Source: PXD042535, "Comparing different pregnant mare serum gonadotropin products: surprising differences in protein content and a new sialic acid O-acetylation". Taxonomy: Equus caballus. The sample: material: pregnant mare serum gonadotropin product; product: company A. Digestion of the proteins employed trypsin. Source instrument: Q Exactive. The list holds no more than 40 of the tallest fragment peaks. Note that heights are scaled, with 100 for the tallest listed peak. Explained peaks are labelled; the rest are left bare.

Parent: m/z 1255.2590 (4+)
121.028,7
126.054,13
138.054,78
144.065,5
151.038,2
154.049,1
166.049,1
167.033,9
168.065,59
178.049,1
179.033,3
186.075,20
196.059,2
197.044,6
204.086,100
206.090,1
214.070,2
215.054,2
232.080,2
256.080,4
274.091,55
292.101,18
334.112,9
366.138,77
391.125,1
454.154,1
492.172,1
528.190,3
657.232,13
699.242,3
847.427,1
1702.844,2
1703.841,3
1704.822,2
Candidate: no peptide assigned
Observed mass: 5017.007 Da